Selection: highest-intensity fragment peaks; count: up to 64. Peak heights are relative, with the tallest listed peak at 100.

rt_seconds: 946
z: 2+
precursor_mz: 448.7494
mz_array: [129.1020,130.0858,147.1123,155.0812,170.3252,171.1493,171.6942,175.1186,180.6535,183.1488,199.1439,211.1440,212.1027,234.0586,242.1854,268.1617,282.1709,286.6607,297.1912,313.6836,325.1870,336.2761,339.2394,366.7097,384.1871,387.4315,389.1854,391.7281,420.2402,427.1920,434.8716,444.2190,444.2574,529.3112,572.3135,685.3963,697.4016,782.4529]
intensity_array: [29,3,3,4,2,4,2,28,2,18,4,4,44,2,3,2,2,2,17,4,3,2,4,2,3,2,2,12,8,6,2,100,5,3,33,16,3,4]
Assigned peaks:
y4 444.22
b3 212.10
y5 572.31
y1 175.12
internal-PL-CO 183.15
a4 297.19
y6 685.40
y7++ 391.73
y8++ 420.24
y4-NH3 427.19
y7 782.45
internal-PL 211.14
internal-GP 155.08
internal-PLK 339.24
internal-LK 242.19
b4 325.19
y5++ 286.66
Top candidate: GGPLKPGDR
P(correct): 99%
Mods: none; Formula: C38H65N13O12; Calculated mass: 895.4876 Da; Intensity explained: 78%; Backbone bonds with an ion: 6 of 8; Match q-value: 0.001; From protein: Phosphoinositide phospholipase C (AXG93_815s1270, A0A176W1V0); Protein positions: 511-519; Neutral mass: 895.484 Da; Order not shown by the fragments: P6-D8

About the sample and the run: Source organism: Marchantia polymorpha. Cleaved with trypsin. For these measurements the instrument was Orbitrap Exploris 480 and fragmentation was done by HCD.